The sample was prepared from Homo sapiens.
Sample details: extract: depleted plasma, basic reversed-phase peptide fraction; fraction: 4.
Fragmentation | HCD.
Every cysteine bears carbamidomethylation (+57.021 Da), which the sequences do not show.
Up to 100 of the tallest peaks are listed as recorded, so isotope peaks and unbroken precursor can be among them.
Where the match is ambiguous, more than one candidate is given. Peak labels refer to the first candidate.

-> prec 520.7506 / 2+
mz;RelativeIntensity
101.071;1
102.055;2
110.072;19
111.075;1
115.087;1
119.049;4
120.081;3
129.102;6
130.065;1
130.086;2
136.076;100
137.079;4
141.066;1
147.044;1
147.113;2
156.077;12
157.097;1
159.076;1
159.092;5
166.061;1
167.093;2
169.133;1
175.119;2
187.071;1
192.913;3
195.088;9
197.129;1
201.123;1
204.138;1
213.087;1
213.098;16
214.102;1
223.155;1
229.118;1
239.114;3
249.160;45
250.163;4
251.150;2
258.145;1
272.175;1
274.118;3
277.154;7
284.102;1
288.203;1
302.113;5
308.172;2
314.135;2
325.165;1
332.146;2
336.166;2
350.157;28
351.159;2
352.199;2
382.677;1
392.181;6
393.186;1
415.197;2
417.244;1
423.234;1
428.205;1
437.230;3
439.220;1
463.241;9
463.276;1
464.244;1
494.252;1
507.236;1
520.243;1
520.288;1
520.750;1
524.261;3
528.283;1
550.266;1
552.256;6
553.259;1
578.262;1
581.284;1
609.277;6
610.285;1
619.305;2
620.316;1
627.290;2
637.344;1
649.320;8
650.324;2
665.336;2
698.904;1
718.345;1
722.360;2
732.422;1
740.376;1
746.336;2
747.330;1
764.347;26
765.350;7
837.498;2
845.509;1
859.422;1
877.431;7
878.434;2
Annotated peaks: 156.077 y1, 213.098 y2, 350.157 y3, 463.241 y4, 649.320 y5, 325.165 y5++, 764.347 y6, 382.677 y6++, 877.431 y7, 439.220 y7++, 277.154 b2, 392.181 b3, 578.262 b4, 195.088 y2-H2O, 332.146 y3-H2O, 746.336 y6-H2O, 859.422 y7-H2O, 249.160 a2, 550.266 a4, 520.750 precursor++, 201.123 LD-CO internal, 223.155 IH-CO internal, 229.118 LD internal, 251.150 IH internal, 274.118 DW-CO internal, 302.113 DW internal, 308.172 IHG internal, 415.197 LDW internal, 437.230 WIH internal, 494.252 WIHG internal, 528.283 LDWI internal, 552.256 DWIH internal, 110.072 imm. H, 136.076 imm. Y, 159.092 imm. W, 111.075 imm. H 13C, 137.079 imm. Y 13C, 214.102 y2 13C, 250.163 a2 13C, 351.159 y3 13C, 393.186 b3 13C, 464.244 y4 13C, 553.259 DWIH internal 13C, 650.324 y5 13C, 765.350 y6 13C, 878.434 y7 13C
Best match: YLDWIHGH - confident
Precursor mass error: -0.9 ppm | Explained intensity: 82% | Bonds covered: 7 of 7 | Protein match: Vitamin K-dependent protein C (PROC, P04070) | Observed mass: 1039.487 Da | Stretches of unproven order: none